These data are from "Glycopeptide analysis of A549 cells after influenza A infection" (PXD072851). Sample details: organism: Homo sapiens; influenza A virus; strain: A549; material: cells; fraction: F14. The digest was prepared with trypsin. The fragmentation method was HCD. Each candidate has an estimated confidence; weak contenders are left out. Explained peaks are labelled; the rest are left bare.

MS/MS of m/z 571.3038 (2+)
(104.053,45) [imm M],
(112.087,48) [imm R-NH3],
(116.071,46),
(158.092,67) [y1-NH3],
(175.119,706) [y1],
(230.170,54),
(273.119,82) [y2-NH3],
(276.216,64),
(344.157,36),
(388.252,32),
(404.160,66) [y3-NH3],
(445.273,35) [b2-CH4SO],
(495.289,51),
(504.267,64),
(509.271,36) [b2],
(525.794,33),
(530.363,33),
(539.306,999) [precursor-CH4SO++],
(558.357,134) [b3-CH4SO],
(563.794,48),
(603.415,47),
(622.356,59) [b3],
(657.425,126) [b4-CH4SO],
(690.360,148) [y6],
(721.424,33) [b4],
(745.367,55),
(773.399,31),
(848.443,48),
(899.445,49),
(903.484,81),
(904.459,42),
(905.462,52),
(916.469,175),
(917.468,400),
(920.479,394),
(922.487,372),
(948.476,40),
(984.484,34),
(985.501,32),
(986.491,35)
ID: (tmtpro)-M(ox)GLVMDR (99%)
Modifications: a TMTpro tag on the N-terminus and oxidation on M1
Molecular formula: C41[13C]7H85N11[15N]2O14S2
Calculated monoisotopic mass: 1140.5956 Da
Precursor error: -2.2 ppm
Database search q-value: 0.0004
From protein: Heterogeneous nuclear ribonucleoprotein M (HNRNPM, P52272)
Location: 437-443
Taxon: Homo sapiens